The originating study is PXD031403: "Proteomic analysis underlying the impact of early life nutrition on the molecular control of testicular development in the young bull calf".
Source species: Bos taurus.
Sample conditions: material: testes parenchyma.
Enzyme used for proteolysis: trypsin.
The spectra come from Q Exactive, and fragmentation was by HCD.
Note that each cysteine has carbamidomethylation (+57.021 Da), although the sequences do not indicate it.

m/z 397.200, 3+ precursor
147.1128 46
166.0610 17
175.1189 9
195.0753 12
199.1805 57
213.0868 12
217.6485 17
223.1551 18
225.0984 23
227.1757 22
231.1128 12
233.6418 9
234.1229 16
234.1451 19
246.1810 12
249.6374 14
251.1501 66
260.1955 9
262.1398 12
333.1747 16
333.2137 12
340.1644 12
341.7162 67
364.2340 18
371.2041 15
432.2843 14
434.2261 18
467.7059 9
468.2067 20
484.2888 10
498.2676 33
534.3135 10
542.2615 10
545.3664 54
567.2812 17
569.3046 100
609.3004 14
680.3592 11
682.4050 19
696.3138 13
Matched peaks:
- y(1), 147.1128
- y(2), 262.1398
- y(3), 333.1747
- y(4), 434.2261
- b(6), 609.3004
- y(6), 696.3138
Hits:
- AVHSVDFTADK (prob. 90%)
Modifications: none
Calculated monoisotopic mass: 1188.5775 Da
Organism: Bos taurus